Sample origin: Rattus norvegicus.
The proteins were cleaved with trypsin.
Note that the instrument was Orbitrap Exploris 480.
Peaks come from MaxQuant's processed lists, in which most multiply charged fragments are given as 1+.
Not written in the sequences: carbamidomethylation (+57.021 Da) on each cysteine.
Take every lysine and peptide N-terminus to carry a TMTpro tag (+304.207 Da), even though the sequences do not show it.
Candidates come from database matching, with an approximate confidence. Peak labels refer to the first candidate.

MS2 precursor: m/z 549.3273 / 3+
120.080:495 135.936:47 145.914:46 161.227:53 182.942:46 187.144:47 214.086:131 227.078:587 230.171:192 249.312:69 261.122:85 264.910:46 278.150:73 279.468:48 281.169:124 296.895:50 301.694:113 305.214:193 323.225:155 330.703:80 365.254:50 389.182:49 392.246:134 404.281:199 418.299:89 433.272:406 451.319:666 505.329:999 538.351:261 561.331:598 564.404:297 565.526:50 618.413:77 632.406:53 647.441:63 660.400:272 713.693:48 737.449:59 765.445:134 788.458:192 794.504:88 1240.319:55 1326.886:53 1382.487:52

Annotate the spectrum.
451.319: y1
564.404: y2
433.272: b1
561.331: b2
660.400: b3
788.458: b4
647.441: y3-CH4SO
794.504: y4-CH4SO
632.406: a3
120.080: imm(F)
305.214: tag ion

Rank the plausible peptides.
1. QQVQFM[Oxidation]LK, probability 0.99

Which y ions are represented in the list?
y1 and y2.